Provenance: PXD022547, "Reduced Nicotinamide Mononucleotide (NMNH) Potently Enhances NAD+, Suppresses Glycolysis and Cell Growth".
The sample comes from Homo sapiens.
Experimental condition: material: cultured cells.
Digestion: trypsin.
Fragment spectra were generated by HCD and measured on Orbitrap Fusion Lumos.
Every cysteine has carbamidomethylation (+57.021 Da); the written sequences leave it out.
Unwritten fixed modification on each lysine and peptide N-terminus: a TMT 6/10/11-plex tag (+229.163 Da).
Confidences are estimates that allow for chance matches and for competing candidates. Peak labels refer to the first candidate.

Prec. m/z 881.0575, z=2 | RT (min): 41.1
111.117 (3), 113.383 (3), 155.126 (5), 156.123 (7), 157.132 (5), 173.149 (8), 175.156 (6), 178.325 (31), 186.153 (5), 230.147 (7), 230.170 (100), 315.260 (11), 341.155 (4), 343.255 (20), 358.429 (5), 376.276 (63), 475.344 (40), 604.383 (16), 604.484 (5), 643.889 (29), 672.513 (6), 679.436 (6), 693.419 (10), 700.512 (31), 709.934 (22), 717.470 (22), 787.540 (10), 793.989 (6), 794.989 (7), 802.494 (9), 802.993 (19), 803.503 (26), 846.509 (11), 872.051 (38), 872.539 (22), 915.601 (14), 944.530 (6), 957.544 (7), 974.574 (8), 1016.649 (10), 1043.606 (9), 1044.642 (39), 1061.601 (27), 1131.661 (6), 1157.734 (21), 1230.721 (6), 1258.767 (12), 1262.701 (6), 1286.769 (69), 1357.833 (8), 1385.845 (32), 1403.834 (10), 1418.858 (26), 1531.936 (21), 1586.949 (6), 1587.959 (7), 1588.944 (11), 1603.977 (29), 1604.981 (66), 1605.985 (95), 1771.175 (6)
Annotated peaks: 376.28 is y1, 475.34 is y2, 604.38 is y3, 717.47 is y4, 846.51 is y5, 974.57 is y6, 1061.60 is y7, 1418.86 is y8, 709.93 is y8(2+), 343.26 is b1, 700.51 is b2, 787.54 is b3, 915.60 is b4, 1044.64 is b5, 1157.73 is b6, 1286.77 is b7, 643.89 is b7(2+), 1385.85 is b8, 693.42 is b8(2+), 957.54 is y6-NH3, 1043.61 is y7-H2O, 315.26 is a1, 672.51 is a2, 1016.65 is a5, 872.05 is p-H2O(2+), 872.54 is p-NH3(2+), 230.17 is cleaved tag
Best match: IKSQELEVK
P(correct): 99%
Mods: only the fixed ones | Formula: C71[13C]12H144N15[15N]3O22 | Calculated monoisotopic mass: 1760.1016 Da | Intensity explained: 61% | Cleavages seen: 8 of 8 | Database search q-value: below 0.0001 | From protein: Cytoplasmic dynein 1 heavy chain 1 (DYNC1H1, Q14204) | Residues: 3224-3232 | Species: Homo sapiens